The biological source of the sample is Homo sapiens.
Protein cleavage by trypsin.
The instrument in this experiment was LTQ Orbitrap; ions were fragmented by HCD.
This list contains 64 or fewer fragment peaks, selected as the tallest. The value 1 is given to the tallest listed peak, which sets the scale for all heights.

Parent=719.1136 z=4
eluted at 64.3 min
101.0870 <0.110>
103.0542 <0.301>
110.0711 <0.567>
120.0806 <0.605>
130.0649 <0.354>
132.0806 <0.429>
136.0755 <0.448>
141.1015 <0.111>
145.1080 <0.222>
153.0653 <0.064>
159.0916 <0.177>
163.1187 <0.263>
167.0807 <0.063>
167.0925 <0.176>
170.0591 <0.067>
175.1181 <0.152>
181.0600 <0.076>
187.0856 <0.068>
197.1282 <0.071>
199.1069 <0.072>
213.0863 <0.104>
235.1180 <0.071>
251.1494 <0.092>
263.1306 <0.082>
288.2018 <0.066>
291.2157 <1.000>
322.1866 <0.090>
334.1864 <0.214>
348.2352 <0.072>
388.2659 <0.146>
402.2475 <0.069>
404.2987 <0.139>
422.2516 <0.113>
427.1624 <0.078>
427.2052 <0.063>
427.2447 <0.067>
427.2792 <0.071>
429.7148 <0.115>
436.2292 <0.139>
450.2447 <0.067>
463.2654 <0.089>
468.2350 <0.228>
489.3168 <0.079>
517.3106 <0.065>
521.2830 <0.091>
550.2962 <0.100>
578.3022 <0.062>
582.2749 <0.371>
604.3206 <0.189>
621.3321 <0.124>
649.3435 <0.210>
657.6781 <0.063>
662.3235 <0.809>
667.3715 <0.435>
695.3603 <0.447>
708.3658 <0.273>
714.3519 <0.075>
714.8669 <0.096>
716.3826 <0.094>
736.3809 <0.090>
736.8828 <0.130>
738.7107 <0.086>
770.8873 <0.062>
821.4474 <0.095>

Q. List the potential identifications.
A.
- [iTRAQ4plex]-AHDGGIYAISWSPDSTHLLSASGDK[iTRAQ4plex] - 0.99

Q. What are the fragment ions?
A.
110.0711 → imm H
136.0755 → imm Y
145.1080 → whole tag
159.0916 → imm W
263.1306 → b4(2+)
291.2157 → y1
429.7148 → b7(2+)
463.2654 → y3
468.2350 → b3
550.2962 → y4
582.2749 → b5
621.3321 → y5
695.3603 → b6
708.3658 → y6
736.3809 → y13(2+)
736.8828 → y13(2+) 13C
770.8873 → y14-18(2+)
821.4474 → y7

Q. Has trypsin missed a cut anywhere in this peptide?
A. It has none.

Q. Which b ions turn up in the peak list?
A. b3, b4, b5, b6 and b7.